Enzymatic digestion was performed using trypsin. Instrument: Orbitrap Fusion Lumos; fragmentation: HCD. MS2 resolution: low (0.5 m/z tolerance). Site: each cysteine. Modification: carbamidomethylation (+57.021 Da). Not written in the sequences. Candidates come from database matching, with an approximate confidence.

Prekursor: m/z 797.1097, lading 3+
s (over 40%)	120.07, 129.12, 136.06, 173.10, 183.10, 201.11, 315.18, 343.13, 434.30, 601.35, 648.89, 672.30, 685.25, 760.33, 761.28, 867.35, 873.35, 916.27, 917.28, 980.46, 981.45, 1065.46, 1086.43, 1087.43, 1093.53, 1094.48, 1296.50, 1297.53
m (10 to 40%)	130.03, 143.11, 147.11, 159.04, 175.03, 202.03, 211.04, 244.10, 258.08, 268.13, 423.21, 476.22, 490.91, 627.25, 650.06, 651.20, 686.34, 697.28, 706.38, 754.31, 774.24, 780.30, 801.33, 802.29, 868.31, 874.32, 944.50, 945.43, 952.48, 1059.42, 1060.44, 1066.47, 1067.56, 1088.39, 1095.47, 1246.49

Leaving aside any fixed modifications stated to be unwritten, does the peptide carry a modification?
No, none to report.

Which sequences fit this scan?
* ITGRPENVLIPIGIDEAPSLER | 99%

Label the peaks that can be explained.
y(1)+ at 175.03, y(5)+ at 601.35, y(6)+ at 672.30, y(7)+ at 801.33, y(8)+ at 916.27, y(10)+ at 1086.43, y(12)+ at 1296.50, y(12)++ at 648.89, y(19)++ at 1059.42, b(8)+ at 867.35, b(8)++ at 434.30, b(9)+ at 980.46, b(9)++ at 490.91, b(10)+ at 1093.53, a(3)+ at 244.10, a(9)+ at 952.48, y(7)+ iso1 at 802.29, b(8)+ iso1 at 868.31, y(10)+ iso1 at 1087.43, b(10)+ iso1 at 1094.48, y(12)+ iso1 at 1297.53